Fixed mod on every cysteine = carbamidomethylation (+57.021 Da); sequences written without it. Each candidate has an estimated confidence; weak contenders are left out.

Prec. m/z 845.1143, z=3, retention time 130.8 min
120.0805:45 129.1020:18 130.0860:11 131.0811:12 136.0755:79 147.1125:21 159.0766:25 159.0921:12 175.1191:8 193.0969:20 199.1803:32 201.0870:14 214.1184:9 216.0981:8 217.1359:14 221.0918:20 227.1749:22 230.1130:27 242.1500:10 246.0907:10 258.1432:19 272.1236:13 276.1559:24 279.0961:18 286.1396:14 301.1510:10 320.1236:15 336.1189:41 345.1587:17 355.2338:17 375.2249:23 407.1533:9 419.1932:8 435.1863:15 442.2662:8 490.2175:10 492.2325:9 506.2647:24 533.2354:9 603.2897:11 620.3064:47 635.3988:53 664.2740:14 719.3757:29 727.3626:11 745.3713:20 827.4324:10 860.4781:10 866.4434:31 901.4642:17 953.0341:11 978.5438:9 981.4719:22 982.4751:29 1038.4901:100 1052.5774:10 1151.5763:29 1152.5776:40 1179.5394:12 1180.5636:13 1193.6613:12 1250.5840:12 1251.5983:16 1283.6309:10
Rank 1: SAAAEAEAILQDAVSKLDDPLHLR
Conf.: strong, 90%
Modified residues: none | Elemental formula: C109H181N31O38 | Calculated monoisotopic mass: 2532.3184 Da | Share of listed intensity explained: 18% | Bonds covered: 9 of 23 | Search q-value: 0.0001 | Source protein: Huntingtin-interacting protein 1-related protein (Hip1r, Q9JKY5) | Location: 626-649
Identified fragments: 175.1191 [y1 +R], 635.3988 [y5], 978.5438 [y8 +LDD], 1193.6613 [y10 +SK], 860.4781 [y15²⁺], 1052.5774 [y19²⁺], 159.0766 [b2 +SA], 230.1130 [b3 +A], 301.1510 [b4 +A], 131.0811 [a2], 214.1184 [int(AAA)], 258.1432 [int(AVS)], 272.1236 [int(AAE)], 286.1396 [int(DAV)]
Likely interfering peptide: ILQSSSEVGYDAMLGDFVNMVEK, 3+, precursor 844.73. Ions: 147.1125 [y1], 227.1749 [b2], 276.1559 [y2], 355.2338 [b3], 375.2249 [y3], 442.2662 [b4], 506.2647 [y4], 620.3064 [y5], 719.3757 [y6], 745.3713 [b7], 866.4434 [y7], 901.4642 [b9], 981.4719 [y8], 1038.4901 [y9], 1151.5763 [y10], 1250.5840 [b12]

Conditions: The sample was obtained from Mus musculus. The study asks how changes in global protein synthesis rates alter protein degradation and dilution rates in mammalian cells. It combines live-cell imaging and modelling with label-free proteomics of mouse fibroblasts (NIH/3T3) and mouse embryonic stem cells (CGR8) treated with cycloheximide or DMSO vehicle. The peptides come from proteins digested with trypsin. Mass spectrometer Orbitrap Exploris 480, fragmentation HCD.